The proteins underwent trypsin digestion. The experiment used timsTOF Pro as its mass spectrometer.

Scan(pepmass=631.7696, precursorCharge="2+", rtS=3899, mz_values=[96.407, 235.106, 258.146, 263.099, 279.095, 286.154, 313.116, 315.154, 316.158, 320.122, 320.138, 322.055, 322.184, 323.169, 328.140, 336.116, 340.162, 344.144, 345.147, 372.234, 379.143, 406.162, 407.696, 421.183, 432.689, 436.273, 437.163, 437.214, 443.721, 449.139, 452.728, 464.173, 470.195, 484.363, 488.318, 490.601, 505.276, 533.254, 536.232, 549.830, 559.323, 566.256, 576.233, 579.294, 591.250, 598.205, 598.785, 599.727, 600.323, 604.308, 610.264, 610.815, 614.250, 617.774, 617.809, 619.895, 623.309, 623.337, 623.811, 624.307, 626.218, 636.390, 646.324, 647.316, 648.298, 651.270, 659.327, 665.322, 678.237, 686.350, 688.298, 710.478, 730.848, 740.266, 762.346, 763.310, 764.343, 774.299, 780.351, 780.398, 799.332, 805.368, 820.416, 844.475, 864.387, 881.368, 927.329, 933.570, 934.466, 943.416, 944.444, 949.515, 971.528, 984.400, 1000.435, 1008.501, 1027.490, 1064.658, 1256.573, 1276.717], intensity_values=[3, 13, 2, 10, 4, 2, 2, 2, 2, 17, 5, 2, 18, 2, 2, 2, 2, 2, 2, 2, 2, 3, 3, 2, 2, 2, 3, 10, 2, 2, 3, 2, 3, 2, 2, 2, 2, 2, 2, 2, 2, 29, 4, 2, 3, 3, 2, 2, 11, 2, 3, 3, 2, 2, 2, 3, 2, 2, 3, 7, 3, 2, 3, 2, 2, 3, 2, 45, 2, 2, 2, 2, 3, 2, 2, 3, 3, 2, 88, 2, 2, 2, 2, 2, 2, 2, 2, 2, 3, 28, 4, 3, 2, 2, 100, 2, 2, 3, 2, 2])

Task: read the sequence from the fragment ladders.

From precursor m/z 631.7696 and charge 2+, the neutral mass comes to 1261.525 Da.

For the y series, read from the C-terminus and start from water plus a proton (19.018):
y2 322.184: +303.166 = maybe F + R; order not shown
y3 437.214: +115.030 = D
y4 566.256: +129.042 = E
y5 665.322: +99.066 = V
y6 780.351: +115.029 = D
y7 943.416: +163.065 = Y
y8 1000.435: +57.019 = G
What is left from the last y ion to MH+: 262.10 = maybe D + F, or M + M; order not shown

For the b series, read from the N-terminus and start from a proton (1.007):
b2 263.099: +262.092 = maybe D + F, or M + M; order not shown
b3 320.122: +57.023 = G
b5 598.205: +278.083 = maybe D + Y, or M + M(+15.99); order not shown

From these steps alone: [262.092]GYDVED[303.166].

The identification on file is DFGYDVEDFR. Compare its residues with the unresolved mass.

DF accounts for the 262.092 gap (calc. 262.095).
FR accounts for the 303.166 gap (calc. 303.170).
Its calculated mass is 1261.525 Da, and the precursor gives 1261.525.

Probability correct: 99%
Identified fragments: y2 at 322.184 | y3 at 437.214 | y4 at 566.256 | y5 at 665.322 | y6 at 780.351 | y7 at 943.416 | y8 at 1000.435 | b2 at 263.099 | b3 at 320.122 | b5 at 598.205 | y5-H2O at 647.316 | y5-NH3 at 648.298 | y6-H2O at 762.346 | a2 at 235.106 | internal-YD at 279.095 | internal-GYD at 336.116 | internal-DVE at 344.144